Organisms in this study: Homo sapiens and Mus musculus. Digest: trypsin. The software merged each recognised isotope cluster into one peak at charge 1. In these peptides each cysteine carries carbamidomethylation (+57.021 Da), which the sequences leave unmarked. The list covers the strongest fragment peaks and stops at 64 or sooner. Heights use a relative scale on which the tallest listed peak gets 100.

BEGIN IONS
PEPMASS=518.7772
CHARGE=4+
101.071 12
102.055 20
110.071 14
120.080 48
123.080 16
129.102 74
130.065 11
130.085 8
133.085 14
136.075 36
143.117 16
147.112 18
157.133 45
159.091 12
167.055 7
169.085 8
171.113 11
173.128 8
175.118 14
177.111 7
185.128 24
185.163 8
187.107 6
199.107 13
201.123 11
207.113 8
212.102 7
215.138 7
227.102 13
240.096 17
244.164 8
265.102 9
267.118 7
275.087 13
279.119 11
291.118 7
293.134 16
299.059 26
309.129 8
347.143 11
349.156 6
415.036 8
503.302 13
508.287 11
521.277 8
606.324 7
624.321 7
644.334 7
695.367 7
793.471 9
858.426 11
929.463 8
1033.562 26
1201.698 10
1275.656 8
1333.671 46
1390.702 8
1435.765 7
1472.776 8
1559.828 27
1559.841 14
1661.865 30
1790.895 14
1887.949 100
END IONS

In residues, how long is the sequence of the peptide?
It has 17 residues.

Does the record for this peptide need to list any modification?
The answer is no.

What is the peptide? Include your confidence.
* IAPETAVKFWAYEQYKK (prob. 0.99)

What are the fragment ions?
imm(Q) 101.071 | imm(E) 102.055 | imm(F) 120.080 | y1-H2O 129.102 | y1-NH3 130.085 | imm(Y) 136.075 | y1 147.112 | a2 157.133 | imm(W) 159.091 | b2 185.128 | y5 695.367 | y6 858.426 | y7 929.463 | y10 1390.702 | y13 1661.865 | y14 1790.895 | y15 1887.949

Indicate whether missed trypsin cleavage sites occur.
The missed-cleavage count is 2, with no cut after K8 and K16.

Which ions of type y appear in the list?
y1, y5, y6, y7, y10, y13, y14 and y15.